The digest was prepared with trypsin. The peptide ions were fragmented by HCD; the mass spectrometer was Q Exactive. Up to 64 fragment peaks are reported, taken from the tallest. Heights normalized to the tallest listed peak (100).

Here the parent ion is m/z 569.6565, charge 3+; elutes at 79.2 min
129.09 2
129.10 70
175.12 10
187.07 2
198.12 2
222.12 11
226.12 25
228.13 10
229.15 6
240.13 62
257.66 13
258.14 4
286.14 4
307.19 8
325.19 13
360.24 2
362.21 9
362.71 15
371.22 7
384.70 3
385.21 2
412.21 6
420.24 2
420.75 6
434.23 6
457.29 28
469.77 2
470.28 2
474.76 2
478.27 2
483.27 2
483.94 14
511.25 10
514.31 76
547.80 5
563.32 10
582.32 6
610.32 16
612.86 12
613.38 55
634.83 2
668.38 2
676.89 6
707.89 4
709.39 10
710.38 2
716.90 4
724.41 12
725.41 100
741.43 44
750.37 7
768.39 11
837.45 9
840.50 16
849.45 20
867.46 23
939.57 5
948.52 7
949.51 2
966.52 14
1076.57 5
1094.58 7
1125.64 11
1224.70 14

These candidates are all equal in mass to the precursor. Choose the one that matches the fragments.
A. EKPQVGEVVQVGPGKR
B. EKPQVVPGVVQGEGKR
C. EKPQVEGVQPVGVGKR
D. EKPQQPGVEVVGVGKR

EKPQVGEVVQVGPGKR, candidate A.

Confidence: 99%
Fragment assignments: 175.12: y1+, 360.24: y3+, 457.29: y4+, 229.15: y4++, 514.31: y5+, 257.66: y5++, 613.38: y6+, 307.19: y6++, 741.43: y7+, 371.22: y7++, 840.50: y8+, 420.75: y8++, 939.57: y9+, 1125.64: y11+, 563.32: y11++, 1224.70: y12+, 612.86: y12++, 676.89: y13++, 725.41: y14++, 483.94: y14+++, 258.14: b2+, 582.32: b5+, 768.39: b7+, 384.70: b7++, 867.46: b8+, 434.23: b8++, 966.52: b9+, 1094.58: b10+, 547.80: b10++, 724.41: y7-NH3+, 362.71: y7-NH3++, 668.38: y13-NH3++, 716.90: y14-NH3++, 240.13: b2-H2O+, 750.37: b7-H2O+, 849.45: b8-H2O+, 948.52: b9-H2O+, 474.76: b9-H2O++, 1076.57: b10-H2O+, 187.07: internal GE, 198.12: internal PQ-CO, 226.12: internal PQ, 228.13: internal QV, 286.14: internal VGE, 325.19: internal PQV, 385.21: internal VGEV, 511.25: internal PQVGE, 610.32: internal PQVGEV